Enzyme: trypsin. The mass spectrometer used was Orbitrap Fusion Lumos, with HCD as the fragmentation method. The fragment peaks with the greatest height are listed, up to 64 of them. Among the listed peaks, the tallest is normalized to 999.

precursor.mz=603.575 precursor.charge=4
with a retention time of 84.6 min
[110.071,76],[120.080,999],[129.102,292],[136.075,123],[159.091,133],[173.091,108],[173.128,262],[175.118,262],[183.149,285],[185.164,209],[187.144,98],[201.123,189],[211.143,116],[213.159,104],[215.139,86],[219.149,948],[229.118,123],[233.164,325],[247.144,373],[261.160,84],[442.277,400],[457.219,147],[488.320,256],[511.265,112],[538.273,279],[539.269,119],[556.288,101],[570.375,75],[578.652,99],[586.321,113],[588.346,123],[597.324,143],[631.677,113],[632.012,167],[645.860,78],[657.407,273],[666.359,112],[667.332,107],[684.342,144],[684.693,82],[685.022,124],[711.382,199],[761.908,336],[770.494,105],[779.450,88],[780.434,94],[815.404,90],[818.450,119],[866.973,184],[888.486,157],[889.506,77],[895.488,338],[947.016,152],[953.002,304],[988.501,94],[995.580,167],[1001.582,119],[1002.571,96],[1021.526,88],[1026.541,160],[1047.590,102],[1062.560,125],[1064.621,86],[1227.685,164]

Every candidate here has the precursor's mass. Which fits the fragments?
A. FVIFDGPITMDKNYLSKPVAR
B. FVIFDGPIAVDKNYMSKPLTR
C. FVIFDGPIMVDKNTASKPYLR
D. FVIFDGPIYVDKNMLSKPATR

A fits best. How many b and y ions does each candidate match? 18 for A, 10 for B, 11 for C and 10 for D.

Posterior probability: 0.99
Marked peaks: immonium F (120.080) | immonium Y (136.075) | internal LS-CO (173.128) | y1 (175.118) | internal PI-CO (183.149) | internal VI-CO (185.164) | internal IT-CO (187.144) | internal LS (201.123) | internal PI (211.143) | internal VI (213.159) | internal IT (215.139) | a2 (219.149) | internal IF-CO (233.164) | b2 (247.144) | internal IF (261.160) | y4 (442.277) | y5 (570.375) | y10++ (588.346) | y16+++ (597.324) | y11++ (645.860) | y6 (657.407) | y18+++ (684.693) | y18+++ 13C (685.022) | y12++ (711.382) | y13++ (761.908) | y7 (770.494) | y14++ (818.450) | y15++ (866.973) | y16++ (895.488) | y17++ (953.002) | y18++ (1026.541) | y9 (1047.590)